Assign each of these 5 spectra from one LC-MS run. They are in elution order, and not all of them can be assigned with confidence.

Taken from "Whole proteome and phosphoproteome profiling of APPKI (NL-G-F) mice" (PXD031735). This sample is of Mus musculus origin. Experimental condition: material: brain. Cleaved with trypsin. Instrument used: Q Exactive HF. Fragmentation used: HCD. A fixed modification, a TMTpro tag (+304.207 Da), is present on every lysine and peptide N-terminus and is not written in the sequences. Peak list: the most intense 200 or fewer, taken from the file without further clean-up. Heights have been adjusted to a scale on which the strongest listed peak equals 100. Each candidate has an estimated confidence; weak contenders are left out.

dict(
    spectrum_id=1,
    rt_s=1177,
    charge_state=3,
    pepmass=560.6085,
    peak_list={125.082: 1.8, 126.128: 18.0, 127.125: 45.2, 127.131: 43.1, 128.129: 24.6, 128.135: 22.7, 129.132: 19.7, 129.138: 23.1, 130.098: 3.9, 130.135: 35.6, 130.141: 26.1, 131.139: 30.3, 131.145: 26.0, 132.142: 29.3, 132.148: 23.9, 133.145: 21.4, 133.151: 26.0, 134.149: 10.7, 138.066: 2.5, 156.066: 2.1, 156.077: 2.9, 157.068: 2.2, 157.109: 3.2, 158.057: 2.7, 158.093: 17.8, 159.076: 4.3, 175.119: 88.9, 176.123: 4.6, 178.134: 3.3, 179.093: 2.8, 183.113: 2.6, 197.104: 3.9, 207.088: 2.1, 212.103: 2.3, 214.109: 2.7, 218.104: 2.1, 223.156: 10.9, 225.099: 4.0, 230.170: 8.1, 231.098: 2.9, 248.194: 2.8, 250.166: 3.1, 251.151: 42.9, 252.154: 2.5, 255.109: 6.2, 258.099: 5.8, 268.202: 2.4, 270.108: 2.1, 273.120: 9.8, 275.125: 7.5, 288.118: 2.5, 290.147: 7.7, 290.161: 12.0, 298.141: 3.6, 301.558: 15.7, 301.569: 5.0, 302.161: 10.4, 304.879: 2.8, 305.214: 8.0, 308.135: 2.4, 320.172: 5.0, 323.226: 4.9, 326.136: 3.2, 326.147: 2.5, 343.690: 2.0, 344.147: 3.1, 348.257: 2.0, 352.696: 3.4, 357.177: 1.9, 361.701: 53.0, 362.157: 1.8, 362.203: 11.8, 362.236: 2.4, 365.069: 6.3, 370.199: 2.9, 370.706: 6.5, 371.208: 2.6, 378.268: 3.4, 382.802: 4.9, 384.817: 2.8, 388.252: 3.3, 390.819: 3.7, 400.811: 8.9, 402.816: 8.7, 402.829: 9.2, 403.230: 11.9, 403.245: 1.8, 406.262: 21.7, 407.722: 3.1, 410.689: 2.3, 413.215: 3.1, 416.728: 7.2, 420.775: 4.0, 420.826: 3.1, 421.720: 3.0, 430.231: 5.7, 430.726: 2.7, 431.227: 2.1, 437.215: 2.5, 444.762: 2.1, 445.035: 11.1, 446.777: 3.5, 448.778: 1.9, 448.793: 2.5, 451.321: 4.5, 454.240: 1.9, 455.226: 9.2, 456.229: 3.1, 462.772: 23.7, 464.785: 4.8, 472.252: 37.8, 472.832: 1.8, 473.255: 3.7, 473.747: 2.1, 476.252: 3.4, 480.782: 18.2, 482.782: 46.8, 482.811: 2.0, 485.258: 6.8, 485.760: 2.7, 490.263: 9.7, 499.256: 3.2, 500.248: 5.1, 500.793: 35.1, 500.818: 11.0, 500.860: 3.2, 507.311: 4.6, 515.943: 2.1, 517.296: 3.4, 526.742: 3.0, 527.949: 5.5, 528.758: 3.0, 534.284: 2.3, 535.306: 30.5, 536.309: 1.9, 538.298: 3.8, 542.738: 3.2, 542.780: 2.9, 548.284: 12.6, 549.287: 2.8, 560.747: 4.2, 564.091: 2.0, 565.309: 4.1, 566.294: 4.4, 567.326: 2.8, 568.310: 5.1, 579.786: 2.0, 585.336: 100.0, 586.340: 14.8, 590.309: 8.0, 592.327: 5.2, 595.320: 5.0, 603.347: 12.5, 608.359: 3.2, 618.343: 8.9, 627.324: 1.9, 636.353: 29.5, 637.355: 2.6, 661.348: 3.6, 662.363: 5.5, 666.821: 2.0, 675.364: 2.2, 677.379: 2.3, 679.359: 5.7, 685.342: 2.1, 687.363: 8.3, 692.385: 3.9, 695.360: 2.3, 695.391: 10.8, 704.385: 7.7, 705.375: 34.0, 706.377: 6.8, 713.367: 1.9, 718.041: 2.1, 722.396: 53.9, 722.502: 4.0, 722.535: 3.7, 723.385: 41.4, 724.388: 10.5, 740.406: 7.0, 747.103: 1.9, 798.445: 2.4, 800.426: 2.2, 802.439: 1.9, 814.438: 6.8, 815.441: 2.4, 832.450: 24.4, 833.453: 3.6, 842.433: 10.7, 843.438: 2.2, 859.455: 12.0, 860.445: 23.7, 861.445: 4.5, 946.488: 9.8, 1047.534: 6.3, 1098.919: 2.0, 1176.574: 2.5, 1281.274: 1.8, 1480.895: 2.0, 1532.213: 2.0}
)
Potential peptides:
- TETSHHLS[Phospho]LDR, probability 99%
Mods: phosphorylation on S8
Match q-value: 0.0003
Residues whose order the peaks leave open: L7-S8
Labelled peaks:
175.119: y1 +R
290.147: y2 +D
403.230: y3 +L
410.689: y6 2+ +HLS[Phospho]
406.262: b1 +T
535.306: b2 +E
636.353: b3 +T
723.385: b4 +S
860.445: b5 +H
430.726: b5 2+
499.256: b6 2+ +H
157.109: y1-H2O
158.093: y1-NH3
273.120: y2-NH3
472.252: y4-H3PO4
585.336: y5-H3PO4
722.396: y6-H3PO4
361.701: y6-H3PO4 2+
859.455: y7-H3PO4
430.231: y7-H3PO4 2+
946.488: y8-H3PO4
473.747: y8-H3PO4 2+
1047.534: y9-H3PO4
1176.574: y10-H3PO4
517.296: b2-H2O
618.343: b3-H2O
705.375: b4-H2O
842.433: b5-H2O
421.720: b5-H2O 2+
590.309: b8-H3PO4 2+
378.268: a1
507.311: a2
608.359: a3
695.391: a4
832.450: a5
527.949: prec-H3PO4 3+
197.104: int(SH-CO)
207.088: int(SH-H2O)
223.156: int(HL-CO)
225.099: int(SH)
231.098: int(ET)
251.151: int(HL)
275.125: int(HH)
308.135: int(TSH-H2O)
326.147: int(TSH)
344.147: int(SHH-H2O)
362.157: int(SHH)
305.214: intact tag
126.128: reporter ion
127.125: reporter ion
127.131: reporter ion
128.129: reporter ion
128.135: reporter ion
129.132: reporter ion
129.138: reporter ion
130.135: reporter ion
130.141: reporter ion
131.139: reporter ion
131.145: reporter ion
132.142: reporter ion
132.148: reporter ion
133.145: reporter ion
133.151: reporter ion
134.149: reporter ion
176.123: y1 13C
252.154: int(HL) 13C
362.203: y6-H3PO4 2+ 13C
431.227: b5 2+ 13C
473.255: y4-H3PO4 13C
536.309: b2 13C
586.340: y5-H3PO4 13C
637.355: b3 13C
706.377: b4-H2O 13C
724.388: b4 13C
833.453: a5 13C
843.438: b5-H2O 13C
861.445: b5 13C

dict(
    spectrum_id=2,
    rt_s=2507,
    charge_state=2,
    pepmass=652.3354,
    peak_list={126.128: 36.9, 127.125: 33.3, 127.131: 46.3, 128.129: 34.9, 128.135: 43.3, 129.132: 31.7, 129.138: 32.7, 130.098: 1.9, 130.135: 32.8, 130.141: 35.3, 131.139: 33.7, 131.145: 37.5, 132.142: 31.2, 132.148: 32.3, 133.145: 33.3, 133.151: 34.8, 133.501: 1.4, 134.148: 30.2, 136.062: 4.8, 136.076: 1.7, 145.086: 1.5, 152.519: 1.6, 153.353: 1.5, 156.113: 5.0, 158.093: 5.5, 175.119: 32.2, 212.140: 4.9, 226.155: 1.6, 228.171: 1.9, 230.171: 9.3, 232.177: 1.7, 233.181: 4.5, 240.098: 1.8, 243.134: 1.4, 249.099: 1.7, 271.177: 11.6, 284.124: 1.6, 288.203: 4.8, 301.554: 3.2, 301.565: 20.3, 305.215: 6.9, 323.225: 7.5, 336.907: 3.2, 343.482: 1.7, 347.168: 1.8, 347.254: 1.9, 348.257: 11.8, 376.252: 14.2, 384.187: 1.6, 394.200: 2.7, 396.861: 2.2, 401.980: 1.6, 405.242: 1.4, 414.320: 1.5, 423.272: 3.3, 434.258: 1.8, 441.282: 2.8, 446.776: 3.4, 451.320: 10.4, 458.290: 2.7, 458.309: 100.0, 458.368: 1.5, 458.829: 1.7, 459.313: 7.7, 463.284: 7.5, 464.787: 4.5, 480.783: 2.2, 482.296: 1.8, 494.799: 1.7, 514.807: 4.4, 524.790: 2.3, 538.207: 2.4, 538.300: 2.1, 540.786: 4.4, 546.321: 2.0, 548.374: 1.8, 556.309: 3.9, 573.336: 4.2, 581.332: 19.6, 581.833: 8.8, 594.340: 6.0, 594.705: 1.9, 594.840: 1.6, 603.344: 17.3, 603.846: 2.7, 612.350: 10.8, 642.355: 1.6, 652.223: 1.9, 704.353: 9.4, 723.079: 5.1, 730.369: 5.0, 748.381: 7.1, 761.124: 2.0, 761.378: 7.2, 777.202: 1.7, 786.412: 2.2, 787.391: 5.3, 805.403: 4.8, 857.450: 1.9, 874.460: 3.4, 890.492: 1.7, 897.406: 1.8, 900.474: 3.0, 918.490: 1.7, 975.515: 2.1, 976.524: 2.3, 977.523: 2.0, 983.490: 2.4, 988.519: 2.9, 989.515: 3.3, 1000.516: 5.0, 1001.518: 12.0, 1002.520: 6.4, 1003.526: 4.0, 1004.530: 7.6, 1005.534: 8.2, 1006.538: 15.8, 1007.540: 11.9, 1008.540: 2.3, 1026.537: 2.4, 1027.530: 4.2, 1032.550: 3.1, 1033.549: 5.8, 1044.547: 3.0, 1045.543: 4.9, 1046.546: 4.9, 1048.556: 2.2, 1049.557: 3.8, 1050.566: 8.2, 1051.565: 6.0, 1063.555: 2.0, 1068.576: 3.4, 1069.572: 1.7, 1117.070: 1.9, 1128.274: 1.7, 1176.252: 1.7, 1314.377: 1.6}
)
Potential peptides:
- ASTS[Phospho]DGILR, probability 60%
- AST[Phospho]SDGILR, probability 40%
Localization is not certain.
Labelled peaks under the best match:
175.119: y1 +R
288.203: y2 +L
458.309: y4 +GI
573.336: y5 +D
376.252: b1 +A
463.284: b2 +S
158.093: y1-NH3
271.177: y2-NH3
441.282: y4-NH3
556.309: y5-NH3
642.355: y6-H3PO4
546.321: b3-H2O
748.381: b5-H3PO4
805.403: b6-H3PO4
918.490: b7-H3PO4
348.257: a1
603.344: prec-H3PO4 2+
305.215: intact tag
126.128: reporter ion
127.125: reporter ion
127.131: reporter ion
128.129: reporter ion
128.135: reporter ion
129.132: reporter ion
129.138: reporter ion
130.135: reporter ion
130.141: reporter ion
131.139: reporter ion
131.145: reporter ion
132.142: reporter ion
132.148: reporter ion
133.145: reporter ion
133.151: reporter ion
134.148: reporter ion
459.313: y4 13C
603.846: prec-H3PO4 2+ 13C

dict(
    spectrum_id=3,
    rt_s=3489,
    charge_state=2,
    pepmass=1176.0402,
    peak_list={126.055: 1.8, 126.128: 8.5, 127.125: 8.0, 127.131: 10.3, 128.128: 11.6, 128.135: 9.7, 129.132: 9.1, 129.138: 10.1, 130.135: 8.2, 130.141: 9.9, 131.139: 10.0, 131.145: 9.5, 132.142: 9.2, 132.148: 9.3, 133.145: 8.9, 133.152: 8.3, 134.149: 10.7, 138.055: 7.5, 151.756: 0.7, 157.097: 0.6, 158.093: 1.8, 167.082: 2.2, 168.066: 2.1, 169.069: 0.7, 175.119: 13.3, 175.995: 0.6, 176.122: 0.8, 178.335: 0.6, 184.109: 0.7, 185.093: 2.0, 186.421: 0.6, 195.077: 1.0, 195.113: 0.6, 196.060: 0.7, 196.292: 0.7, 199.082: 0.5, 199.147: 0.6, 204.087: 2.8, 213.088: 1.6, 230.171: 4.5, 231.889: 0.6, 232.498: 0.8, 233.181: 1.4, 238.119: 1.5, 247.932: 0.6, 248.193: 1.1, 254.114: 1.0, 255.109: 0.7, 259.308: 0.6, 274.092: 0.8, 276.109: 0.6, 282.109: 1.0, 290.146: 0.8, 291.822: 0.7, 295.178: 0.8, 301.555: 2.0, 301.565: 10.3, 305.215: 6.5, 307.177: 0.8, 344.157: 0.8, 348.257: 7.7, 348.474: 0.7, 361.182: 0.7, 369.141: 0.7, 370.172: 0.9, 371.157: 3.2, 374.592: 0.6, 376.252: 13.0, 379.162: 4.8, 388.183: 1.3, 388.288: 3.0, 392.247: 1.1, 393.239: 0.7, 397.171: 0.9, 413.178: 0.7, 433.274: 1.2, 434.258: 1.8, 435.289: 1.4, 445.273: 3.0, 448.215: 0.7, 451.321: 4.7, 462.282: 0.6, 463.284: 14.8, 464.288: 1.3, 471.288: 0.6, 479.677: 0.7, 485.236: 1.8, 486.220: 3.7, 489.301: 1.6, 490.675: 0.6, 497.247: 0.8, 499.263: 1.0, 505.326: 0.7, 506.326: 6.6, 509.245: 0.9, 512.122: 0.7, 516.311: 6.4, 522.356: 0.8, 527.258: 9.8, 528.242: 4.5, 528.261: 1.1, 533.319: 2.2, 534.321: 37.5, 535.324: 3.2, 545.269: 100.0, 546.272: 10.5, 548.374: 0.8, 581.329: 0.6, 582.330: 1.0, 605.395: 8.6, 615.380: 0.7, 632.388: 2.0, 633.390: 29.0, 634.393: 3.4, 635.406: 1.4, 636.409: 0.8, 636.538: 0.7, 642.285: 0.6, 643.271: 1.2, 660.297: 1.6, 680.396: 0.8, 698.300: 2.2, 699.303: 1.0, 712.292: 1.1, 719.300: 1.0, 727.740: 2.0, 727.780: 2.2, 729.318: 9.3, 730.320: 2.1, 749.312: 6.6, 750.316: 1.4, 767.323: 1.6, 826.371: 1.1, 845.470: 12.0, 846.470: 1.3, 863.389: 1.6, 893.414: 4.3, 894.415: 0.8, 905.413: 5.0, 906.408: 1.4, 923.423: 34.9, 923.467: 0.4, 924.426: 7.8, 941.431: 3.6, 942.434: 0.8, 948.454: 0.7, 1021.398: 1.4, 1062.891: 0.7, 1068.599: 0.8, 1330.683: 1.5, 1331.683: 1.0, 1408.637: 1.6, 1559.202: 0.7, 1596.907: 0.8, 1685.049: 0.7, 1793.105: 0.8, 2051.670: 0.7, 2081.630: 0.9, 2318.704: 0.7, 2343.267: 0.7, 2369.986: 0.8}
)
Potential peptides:
- ASAVPDPSSVDPPS[Phospho]DPSADR, probability 99%
Mods: phosphorylation on S14
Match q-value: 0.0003
Residues whose order the peaks leave open: P5-D6, P7-D11, P12-S14
Labelled peaks:
175.119: y1 +R
290.146: y2 +D
361.182: y3 +A
448.215: y4 +S
545.269: y5 +P
660.297: y6 +D
1021.398: y9 +PPS[Phospho]
376.252: b1 +A
463.284: b2 +S
534.321: b3 +A
633.390: b4 +V
845.470: b6 +PD
1330.683: b11
158.093: y1-NH3
344.157: y3-NH3
527.258: y5-H2O
528.242: y5-NH3
642.285: y6-H2O
643.271: y6-NH3
729.318: y7-H3PO4
826.371: y8-H3PO4
923.423: y9-H3PO4
1408.637: y14-H3PO4
445.273: b2-H2O
516.311: b3-H2O
615.380: b4-H2O
348.257: a1
435.289: a2
506.326: a3
605.395: a4
157.097: int(PS-CO)
167.082: int(PS-H2O)
185.093: int(PS)
195.113: int(PP)
213.088: int(PD)
371.157: int(DPSA)
397.171: int(PDPS)
486.220: int(PSSVD)
305.215: intact tag
126.128: reporter ion
127.125: reporter ion
127.131: reporter ion
128.128: reporter ion
128.135: reporter ion
129.132: reporter ion
129.138: reporter ion
130.135: reporter ion
130.141: reporter ion
131.139: reporter ion
131.145: reporter ion
132.142: reporter ion
132.148: reporter ion
133.145: reporter ion
133.152: reporter ion
134.149: reporter ion
176.122: y1 13C
464.288: b2 13C
528.261: y5-H2O 13C
535.324: b3 13C
546.272: y5 13C
634.393: b4 13C
730.320: y7-H3PO4 13C
846.470: b6 13C
924.426: y9-H3PO4 13C
1331.683: b11 13C

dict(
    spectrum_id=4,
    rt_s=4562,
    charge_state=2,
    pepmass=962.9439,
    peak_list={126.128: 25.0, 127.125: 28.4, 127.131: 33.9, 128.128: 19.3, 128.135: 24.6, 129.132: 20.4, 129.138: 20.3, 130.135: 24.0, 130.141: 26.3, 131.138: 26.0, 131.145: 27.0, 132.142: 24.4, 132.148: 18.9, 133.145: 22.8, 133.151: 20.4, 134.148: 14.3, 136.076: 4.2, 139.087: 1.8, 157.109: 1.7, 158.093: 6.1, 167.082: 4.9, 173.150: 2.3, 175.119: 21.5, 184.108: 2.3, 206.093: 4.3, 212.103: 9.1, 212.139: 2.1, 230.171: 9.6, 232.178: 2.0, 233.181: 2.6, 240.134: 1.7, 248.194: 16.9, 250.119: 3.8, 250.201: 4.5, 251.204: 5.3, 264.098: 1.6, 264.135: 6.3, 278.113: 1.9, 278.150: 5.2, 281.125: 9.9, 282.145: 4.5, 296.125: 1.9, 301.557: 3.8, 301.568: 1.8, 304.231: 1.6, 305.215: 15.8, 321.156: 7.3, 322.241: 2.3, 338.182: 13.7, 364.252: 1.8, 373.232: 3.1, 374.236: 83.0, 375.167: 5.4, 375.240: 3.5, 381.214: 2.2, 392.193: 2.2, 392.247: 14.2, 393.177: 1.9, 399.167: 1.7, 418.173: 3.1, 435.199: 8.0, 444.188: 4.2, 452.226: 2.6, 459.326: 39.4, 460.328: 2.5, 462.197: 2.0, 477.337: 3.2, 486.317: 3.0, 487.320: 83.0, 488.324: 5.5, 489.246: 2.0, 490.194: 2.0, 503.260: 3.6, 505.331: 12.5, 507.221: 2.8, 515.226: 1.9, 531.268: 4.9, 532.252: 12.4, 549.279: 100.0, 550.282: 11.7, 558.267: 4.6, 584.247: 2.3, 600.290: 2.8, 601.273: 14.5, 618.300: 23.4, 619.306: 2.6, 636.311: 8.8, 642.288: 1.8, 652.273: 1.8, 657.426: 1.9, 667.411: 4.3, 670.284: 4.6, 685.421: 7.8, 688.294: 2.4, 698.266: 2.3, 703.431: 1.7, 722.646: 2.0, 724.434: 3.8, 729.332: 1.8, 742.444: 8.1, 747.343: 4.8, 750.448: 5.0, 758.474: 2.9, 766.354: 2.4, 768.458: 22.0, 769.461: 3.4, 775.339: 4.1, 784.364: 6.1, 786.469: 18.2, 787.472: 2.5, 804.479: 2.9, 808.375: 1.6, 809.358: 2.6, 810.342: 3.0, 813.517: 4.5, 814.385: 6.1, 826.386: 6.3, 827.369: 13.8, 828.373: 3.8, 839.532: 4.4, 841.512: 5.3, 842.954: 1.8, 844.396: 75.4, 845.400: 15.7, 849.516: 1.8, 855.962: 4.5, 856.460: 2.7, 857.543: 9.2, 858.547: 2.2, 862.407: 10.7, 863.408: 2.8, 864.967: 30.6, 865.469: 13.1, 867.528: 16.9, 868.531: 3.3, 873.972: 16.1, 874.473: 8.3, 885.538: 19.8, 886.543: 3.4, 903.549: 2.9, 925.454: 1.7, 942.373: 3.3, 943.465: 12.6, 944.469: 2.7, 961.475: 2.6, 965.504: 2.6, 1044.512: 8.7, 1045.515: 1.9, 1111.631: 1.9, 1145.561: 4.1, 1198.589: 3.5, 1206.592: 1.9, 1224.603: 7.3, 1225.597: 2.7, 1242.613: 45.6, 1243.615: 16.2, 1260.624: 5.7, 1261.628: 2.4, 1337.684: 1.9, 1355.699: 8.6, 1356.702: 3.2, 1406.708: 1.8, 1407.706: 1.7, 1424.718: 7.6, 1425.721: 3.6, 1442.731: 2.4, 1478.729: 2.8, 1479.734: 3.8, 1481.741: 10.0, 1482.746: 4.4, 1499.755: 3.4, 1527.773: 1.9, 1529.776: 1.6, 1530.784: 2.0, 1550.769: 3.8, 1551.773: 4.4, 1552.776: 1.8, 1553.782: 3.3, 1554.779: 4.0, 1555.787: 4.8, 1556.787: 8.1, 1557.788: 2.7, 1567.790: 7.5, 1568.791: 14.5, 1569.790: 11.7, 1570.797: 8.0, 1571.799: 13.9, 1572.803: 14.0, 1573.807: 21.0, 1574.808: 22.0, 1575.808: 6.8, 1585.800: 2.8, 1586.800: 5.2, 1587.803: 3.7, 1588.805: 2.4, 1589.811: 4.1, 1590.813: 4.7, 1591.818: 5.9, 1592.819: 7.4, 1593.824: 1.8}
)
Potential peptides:
- S[Phospho]LPTTVPES[Phospho]PNYR, probability 98%
Mods: phosphorylation on S1 and phosphorylation on S9
Residues whose order the peaks leave open: S1-V6, P7-S9
Labelled peaks:
175.119: y1 +R
338.182: y2 +Y
452.226: y3 +N
549.279: y4 +P
942.373: y7 +PES[Phospho]
157.109: y1-H2O
158.093: y1-NH3
321.156: y2-NH3
435.199: y3-NH3
531.268: y4-H2O
532.252: y4-NH3
618.300: y5-H3PO4
698.266: y5-H2O
747.343: y6-H3PO4
844.396: y7-H3PO4
943.465: y8-H3PO4
1044.512: y9-H3PO4
1145.561: y10-H3PO4
1242.613: y11-H3PO4
1355.699: y12-H3PO4
487.320: b2-H3PO4
685.421: b4-H3PO4
786.469: b5-H3PO4
885.538: b6-H3PO4
965.504: b6-H2O
1111.631: b8-H3PO4
184.108: int(PN-CO)
212.103: int(PN)
250.119: int(NY-CO)
278.113: int(NY)
375.167: int(PNY)
136.076: imm. Y
305.215: intact tag
126.128: reporter ion
127.125: reporter ion
127.131: reporter ion
128.128: reporter ion
128.135: reporter ion
129.132: reporter ion
129.138: reporter ion
130.135: reporter ion
130.141: reporter ion
131.138: reporter ion
131.145: reporter ion
132.142: reporter ion
132.148: reporter ion
133.145: reporter ion
133.151: reporter ion
134.148: reporter ion
488.324: b2-H3PO4 13C
550.282: y4 13C
619.306: y5-H3PO4 13C
787.472: b5-H3PO4 13C
845.400: y7-H3PO4 13C
886.543: b6-H3PO4 13C
944.469: y8-H3PO4 13C
1045.515: y9-H3PO4 13C
1243.615: y11-H3PO4 13C
1356.702: y12-H3PO4 13C

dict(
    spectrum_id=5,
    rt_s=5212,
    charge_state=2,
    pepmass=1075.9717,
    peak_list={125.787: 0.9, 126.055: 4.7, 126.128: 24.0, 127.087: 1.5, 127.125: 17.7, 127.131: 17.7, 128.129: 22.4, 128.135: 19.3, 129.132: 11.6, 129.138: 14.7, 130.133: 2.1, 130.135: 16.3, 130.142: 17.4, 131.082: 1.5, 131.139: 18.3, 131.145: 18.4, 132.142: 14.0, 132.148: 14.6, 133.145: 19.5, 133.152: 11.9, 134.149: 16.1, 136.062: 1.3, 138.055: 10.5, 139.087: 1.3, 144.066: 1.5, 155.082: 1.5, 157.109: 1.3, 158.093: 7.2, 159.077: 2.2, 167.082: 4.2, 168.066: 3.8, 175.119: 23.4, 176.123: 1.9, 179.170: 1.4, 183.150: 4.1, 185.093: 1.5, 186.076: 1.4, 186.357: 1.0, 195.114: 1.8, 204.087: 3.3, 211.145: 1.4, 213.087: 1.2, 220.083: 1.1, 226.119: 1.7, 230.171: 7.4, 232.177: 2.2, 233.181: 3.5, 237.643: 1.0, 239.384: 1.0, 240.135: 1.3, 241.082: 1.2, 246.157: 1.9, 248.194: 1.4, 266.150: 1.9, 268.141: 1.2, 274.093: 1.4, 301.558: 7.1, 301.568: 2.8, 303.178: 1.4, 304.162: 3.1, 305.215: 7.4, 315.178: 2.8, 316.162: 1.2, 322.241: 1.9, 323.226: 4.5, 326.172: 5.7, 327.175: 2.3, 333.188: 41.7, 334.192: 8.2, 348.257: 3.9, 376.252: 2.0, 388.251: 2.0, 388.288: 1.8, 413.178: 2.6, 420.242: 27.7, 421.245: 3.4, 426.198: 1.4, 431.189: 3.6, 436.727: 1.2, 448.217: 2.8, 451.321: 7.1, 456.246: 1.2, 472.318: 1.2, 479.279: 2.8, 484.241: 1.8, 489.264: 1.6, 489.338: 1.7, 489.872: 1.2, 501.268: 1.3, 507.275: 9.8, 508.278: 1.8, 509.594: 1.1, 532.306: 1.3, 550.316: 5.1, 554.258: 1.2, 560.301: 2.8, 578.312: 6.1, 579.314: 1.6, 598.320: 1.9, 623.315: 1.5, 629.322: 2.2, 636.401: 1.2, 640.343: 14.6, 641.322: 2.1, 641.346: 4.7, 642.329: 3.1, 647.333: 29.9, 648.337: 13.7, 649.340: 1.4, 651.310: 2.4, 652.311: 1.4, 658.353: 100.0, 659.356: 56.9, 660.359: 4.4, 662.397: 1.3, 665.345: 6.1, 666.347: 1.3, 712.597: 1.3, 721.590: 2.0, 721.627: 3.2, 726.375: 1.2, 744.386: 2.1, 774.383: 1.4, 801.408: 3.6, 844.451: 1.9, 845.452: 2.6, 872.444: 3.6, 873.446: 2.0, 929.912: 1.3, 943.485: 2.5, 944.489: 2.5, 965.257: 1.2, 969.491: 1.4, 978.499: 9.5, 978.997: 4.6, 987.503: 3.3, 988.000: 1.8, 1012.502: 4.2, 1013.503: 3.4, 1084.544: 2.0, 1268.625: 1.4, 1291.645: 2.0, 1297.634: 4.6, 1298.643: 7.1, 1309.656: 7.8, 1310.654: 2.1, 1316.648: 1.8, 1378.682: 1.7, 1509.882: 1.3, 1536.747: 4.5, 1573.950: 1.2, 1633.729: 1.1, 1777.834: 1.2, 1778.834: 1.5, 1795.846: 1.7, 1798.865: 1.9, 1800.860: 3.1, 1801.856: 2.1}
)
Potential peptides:
- DSAS[Phospho]PGAAS[Phospho]GLDPLDSAR, probability 99%
Mods: phosphorylation on S4 and phosphorylation on S9
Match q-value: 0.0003
Residues whose order the peaks leave open: S4-S9, G10-D12, P13-L14
Labelled peaks:
175.119: y1 +R
246.157: y2 +A
333.188: y3 +S
448.217: y4 +D
658.353: y6 +PL
943.485: y9 +GLD
420.242: b1 +D
507.275: b2 +S
578.312: b3 +A
157.109: y1-H2O
158.093: y1-NH3
315.178: y3-H2O
316.162: y3-NH3
431.189: y4-NH3
640.343: y6-H2O
641.322: y6-NH3
1012.502: y10-H3PO4
1633.729: y17-H3PO4
489.264: b2-H2O
560.301: b3-H2O
647.333: b4-H3PO4
744.386: b5-H3PO4
801.408: b6-H3PO4
872.444: b7-H3PO4
479.279: a2
550.316: a3
127.087: int(PG-CO)
131.082: int(SA-CO)
155.082: int(PG)
159.077: int(SA)
183.150: int(PL-CO)
185.093: int(DP-CO)
211.145: int(PL)
213.087: int(DP)
226.119: int(PGA)
326.172: int(LDP)
484.241: int(PLDSA)
305.215: intact tag
126.128: reporter ion
127.125: reporter ion
127.131: reporter ion
128.129: reporter ion
128.135: reporter ion
129.132: reporter ion
129.138: reporter ion
130.133: reporter ion
130.135: reporter ion
130.142: reporter ion
131.139: reporter ion
131.145: reporter ion
132.142: reporter ion
132.148: reporter ion
133.145: reporter ion
133.152: reporter ion
134.149: reporter ion
176.123: y1 13C
327.175: int(LDP) 13C
334.192: y3 13C
421.245: b1 13C
508.278: b2 13C
579.314: b3 13C
641.346: y6-H2O 13C
648.337: b4-H3PO4 13C
649.340: b4-H3PO4 13C2
659.356: y6 13C
660.359: y6 13C2
873.446: b7-H3PO4 13C
944.489: y9 13C
1013.503: y10-H3PO4 13C